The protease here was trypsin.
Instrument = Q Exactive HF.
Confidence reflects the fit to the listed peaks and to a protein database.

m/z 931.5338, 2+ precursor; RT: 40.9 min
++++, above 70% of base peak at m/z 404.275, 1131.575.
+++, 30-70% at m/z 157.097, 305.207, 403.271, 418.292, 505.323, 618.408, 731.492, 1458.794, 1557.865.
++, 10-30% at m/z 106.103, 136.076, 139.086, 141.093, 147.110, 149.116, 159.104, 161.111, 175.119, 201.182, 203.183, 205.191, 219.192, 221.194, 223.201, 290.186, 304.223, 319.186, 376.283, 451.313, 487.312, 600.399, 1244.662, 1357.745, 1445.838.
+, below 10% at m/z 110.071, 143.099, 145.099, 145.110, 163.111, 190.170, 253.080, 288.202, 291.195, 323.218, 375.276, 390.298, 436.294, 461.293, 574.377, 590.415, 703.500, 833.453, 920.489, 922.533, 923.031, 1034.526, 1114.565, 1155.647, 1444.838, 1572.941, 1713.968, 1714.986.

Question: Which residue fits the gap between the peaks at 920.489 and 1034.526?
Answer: With a residue mass of 114.043, asparagine (N) matches the gap of 114.037.

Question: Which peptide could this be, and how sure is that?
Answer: [iTRAQ8plex]-VTILPNSSNTSGVLR (0.99)

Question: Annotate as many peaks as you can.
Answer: 157.097 is int GV; 175.119 is y(1); 288.202 is y(2); 376.283 is a(1); 404.275 is b(1); 487.312 is b(2)-H2O; 505.323 is b(2); 590.415 is a(3); 600.399 is b(3)-H2O; 618.408 is b(3); 703.500 is a(4); 731.492 is b(4); 833.453 is y(8); 920.489 is y(9); 922.533 is prec-H2O++; 923.031 is prec-NH3++; 1034.526 is y(10); 1114.565 is y(11)-NH3; 1131.575 is y(11); 1244.662 is y(12); 1357.745 is y(13); 1458.794 is y(14); 1557.865 is b(13)-NH3

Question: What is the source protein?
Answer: Xanthine dehydrogenase (C7M84_013571, A0A3R7NW33), residues 1186 to 1200.